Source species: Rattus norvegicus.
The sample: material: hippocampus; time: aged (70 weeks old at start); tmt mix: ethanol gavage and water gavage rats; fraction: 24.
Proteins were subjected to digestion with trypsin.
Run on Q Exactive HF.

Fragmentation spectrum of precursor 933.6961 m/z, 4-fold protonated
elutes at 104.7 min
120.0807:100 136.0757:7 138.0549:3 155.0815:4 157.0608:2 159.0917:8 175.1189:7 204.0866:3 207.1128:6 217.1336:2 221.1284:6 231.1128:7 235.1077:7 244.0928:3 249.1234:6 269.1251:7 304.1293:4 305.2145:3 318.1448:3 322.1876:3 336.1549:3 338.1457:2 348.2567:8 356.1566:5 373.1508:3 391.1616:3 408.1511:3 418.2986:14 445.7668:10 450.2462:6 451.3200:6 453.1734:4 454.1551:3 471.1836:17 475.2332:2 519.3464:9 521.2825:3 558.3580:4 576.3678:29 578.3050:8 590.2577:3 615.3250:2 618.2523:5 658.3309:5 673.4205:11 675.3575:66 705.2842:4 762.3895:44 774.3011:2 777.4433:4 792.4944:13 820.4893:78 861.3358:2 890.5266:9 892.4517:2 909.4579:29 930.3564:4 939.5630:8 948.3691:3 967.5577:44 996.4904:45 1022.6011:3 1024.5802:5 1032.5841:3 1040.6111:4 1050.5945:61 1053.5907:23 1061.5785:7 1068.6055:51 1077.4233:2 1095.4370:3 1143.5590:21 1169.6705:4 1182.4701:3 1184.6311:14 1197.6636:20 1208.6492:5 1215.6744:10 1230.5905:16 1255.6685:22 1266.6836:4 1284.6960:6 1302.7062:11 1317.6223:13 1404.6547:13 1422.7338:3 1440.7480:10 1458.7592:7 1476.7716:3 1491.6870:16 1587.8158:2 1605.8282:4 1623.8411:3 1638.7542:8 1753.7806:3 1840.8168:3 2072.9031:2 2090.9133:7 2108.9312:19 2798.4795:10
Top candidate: (tmtpro)-LTGPFFTFSSSFPGNSDFSSSSFSFSPGAGAFR [confident, 99%]
Monoisotopic mass: 3730.7541 Da; Precursor mass error: +0.3 ppm; Bonds covered: 28 of 32; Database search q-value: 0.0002; Neutral mass: 3730.755 Da
Fragment annotation:
- 175.1189: y1
- 322.1876: y2
- 450.2462: y4
- 521.2825: y5
- 578.3050: y6
- 675.3575: y7
- 762.3895: y8
- 909.4579: y9
- 996.4904: y10
- 1143.5590: y11
- 1230.5905: y12
- 1317.6223: y13
- 1404.6547: y14
- 1491.6870: y15
- 1638.7542: y16
- 1753.7806: y17
- 1840.8168: y18
- 2108.9312: y21
- 418.2986: b1
- 519.3464: b2
- 576.3678: b3
- 673.4205: b4
- 820.4893: b5
- 967.5577: b6
- 1068.6055: b7
- 1215.6744: b8
- 1302.7062: b9
- 1476.7716: b11
- 1623.8411: b12
- 658.3309: y7-NH3
- 2090.9133: y21-H2O
- 558.3580: b3-H2O
- 1050.5945: b7-H2O
- 1197.6636: b8-H2O
- 1284.6960: b9-H2O
- 1458.7592: b11-H2O
- 1605.8282: b12-H2O
- 792.4944: a5
- 939.5630: a6
- 1040.6111: a7
- 155.0815: internal GP
- 207.1128: internal FS-CO
- 221.1284: internal FT-CO
- 231.1128: internal FT-H2O
- 235.1077: internal FS
- 249.1234: internal FT
- 269.1251: internal PGN
- 318.1448: internal TFS-H2O
- 336.1549: internal TFS
- 356.1566: internal PGNS
- 471.1836: internal PGNSD
- 618.2523: internal PGNSDF
- 120.0807: immonium F
- 305.2145: tag ion